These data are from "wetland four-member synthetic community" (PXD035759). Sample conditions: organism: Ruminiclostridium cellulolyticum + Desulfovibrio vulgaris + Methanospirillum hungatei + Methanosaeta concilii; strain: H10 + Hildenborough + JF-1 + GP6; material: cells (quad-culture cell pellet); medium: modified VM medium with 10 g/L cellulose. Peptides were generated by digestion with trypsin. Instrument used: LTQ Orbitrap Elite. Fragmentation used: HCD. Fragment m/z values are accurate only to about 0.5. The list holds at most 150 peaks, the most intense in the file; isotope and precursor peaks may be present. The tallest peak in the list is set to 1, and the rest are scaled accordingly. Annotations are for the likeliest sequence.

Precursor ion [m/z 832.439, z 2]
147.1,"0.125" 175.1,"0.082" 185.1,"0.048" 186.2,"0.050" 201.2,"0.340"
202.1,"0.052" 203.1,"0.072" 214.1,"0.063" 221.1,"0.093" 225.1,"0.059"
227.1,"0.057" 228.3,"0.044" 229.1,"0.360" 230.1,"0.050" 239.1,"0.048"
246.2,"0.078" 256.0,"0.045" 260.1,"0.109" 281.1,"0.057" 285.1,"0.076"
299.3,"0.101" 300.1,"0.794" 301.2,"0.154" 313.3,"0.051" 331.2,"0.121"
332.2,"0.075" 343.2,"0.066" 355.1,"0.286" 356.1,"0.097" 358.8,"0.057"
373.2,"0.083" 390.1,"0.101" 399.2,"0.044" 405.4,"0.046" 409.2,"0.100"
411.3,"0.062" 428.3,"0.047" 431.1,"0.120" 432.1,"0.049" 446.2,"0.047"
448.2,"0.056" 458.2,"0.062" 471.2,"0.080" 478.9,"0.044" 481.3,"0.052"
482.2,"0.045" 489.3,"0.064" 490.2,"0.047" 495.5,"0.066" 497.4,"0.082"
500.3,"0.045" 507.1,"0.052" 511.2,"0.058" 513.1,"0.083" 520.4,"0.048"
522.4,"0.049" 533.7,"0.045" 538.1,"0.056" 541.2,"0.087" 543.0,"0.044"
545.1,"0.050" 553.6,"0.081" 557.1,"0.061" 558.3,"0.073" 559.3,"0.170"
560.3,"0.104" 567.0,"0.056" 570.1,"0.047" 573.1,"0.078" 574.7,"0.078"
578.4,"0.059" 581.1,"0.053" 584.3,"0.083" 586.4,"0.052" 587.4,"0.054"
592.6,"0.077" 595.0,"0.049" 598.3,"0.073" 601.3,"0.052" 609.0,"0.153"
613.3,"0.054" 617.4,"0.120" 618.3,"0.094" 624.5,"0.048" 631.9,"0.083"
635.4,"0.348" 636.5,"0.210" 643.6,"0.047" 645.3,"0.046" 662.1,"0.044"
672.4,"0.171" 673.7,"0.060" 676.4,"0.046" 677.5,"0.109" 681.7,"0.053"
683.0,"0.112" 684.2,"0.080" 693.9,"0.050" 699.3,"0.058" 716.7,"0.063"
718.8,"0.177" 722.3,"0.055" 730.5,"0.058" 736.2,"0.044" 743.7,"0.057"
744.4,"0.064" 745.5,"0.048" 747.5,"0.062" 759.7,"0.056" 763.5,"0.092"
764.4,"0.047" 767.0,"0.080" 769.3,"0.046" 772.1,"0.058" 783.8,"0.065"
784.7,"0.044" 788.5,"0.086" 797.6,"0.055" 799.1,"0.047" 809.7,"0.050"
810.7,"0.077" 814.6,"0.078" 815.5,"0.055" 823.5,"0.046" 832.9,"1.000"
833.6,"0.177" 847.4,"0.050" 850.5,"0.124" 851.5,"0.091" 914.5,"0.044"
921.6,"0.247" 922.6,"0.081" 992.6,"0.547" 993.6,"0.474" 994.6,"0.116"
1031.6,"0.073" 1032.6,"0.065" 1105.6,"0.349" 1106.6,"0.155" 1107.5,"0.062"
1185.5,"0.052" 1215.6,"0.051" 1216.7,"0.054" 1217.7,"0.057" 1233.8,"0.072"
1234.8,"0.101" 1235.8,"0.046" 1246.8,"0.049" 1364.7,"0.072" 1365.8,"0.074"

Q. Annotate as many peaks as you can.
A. 147.1 = y1; 201.2 = a2; 229.1 = b2; 246.2 = y2; 300.1 = b3; 409.2 = y3; 431.1 = b4; 432.1 = b4 13C; 520.4 = y4-H2O; 541.2 = b5-H2O; 553.6 = y10²⁺; 559.3 = b5; 617.4 = y5-H2O or y11²⁺; 635.4 = y5; 672.4 = b6; 683.0 = y12²⁺; 763.5 = y6; 764.4 = y6 13C; 814.6 = b8; 850.5 = y7; 921.6 = y8; 922.6 = y8 13C; 992.6 = y9; 1105.6 = y10; 1106.6 = y10 13C; 1216.7 = y11-NH3; 1233.8 = y11; 1364.7 = y12; 1365.8 = y12 13C

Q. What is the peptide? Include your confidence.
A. DIAMQIAASKPEYVK
Match confidence: 0.99
Next best: none in contention

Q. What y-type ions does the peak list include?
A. y1, y2, y3, y5, y6, y7, y8, y9, y10, y11 and y12.

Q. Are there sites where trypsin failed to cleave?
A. It has none.